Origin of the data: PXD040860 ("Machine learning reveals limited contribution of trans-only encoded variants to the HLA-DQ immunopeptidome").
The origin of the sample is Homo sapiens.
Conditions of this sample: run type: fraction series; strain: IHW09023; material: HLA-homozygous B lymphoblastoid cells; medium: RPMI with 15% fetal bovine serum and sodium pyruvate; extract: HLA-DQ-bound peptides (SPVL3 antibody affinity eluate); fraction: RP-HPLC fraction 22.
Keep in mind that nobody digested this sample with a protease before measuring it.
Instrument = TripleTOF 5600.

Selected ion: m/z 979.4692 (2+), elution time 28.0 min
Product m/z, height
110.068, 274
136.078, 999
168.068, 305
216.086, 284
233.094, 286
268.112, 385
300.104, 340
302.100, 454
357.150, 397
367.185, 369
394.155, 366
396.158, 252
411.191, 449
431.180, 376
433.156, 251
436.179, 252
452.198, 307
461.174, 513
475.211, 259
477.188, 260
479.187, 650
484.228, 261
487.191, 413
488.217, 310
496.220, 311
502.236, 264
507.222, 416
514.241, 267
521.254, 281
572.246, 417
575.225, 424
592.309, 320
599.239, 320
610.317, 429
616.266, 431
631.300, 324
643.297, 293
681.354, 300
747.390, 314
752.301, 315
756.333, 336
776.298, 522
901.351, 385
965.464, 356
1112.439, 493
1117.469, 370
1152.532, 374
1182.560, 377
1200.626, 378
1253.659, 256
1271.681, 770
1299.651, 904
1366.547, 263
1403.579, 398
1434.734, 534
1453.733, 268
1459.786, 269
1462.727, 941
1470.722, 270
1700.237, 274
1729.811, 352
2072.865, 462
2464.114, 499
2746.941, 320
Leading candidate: GDSDLQLDRISVYYNEA
Match confidence: strong
Also possible: none
Elemental formula: C84H128N22O32; Precursor mass error: +8.9 ppm; Intensity explained: 33%; Bond coverage: 5 of 16; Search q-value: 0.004; Source protein: Tubulin beta chain (TUBB, P07437); Organism: Homo sapiens; Observed mass: 1956.924 Da
Peak identities: y4 at 496.220, y12 at 1470.722, b5 at 488.217, b6 at 616.266, b11 at 1200.626, b12 at 1299.651, b13 at 1462.727, y4-NH3 at 479.187, y12-NH3 at 1453.733, b6-NH3 at 599.239, b11-H2O at 1182.560, b11-NH3(2+) at 592.309, a12 at 1271.681, a13 at 1434.734, DSDL internal at 431.180, Imm-Y at 136.078